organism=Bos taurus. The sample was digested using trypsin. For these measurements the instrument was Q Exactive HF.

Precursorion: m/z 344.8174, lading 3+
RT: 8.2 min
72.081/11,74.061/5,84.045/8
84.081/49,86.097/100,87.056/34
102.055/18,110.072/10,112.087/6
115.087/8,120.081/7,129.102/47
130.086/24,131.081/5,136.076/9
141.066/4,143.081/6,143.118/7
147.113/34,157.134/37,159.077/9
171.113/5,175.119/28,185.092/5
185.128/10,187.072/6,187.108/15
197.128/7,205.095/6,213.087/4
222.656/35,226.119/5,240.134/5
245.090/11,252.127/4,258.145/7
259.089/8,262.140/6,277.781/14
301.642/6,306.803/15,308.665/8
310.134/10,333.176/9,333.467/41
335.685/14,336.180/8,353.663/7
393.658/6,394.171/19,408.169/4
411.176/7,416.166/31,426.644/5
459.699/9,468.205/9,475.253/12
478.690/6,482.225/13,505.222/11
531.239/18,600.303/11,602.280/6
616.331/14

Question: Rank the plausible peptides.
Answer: NPDSHGYDK
Certainty: 0.99

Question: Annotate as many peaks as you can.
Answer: 74.061 is y1++; 84.081 is imm. K-NH3; 87.056 is a1; 110.072 is imm. H; 129.102 is y1-H2O; 130.086 is y1-NH3; 136.076 is imm. Y; 147.113 is y1; 262.140 is y2; 306.803 is y8+++; 353.663 is y6++; 411.176 is y7++; 459.699 is y8++; 482.225 is y4